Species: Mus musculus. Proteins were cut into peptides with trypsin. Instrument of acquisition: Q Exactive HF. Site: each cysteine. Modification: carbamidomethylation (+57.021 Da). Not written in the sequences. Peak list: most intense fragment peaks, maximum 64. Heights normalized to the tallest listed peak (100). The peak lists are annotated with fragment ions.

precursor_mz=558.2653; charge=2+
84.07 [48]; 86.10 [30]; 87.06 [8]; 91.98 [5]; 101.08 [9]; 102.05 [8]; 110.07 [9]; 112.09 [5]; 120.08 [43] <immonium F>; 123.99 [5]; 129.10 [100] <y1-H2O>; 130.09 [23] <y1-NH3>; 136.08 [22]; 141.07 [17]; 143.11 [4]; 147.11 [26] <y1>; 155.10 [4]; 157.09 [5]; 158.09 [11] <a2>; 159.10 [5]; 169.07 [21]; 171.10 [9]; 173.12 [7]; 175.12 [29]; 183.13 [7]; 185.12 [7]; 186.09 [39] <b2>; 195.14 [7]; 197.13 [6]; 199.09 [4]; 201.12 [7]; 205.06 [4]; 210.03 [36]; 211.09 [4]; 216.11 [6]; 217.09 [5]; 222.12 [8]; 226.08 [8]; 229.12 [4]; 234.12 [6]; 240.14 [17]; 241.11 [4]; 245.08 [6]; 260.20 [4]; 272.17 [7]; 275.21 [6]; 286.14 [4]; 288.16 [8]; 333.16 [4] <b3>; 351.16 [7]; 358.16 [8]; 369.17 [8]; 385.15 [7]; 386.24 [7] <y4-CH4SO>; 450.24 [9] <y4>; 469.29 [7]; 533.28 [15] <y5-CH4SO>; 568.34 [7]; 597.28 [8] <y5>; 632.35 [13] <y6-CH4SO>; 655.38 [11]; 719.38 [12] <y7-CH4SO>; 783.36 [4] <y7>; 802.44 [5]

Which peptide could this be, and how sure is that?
{"ANFSVM[Oxidation]GM[Oxidation]VK": "99%"}

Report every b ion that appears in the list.
b2 and b3.

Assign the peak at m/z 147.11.
Peak m/z 147.11 -> y1: the last residue (K), charge 1+.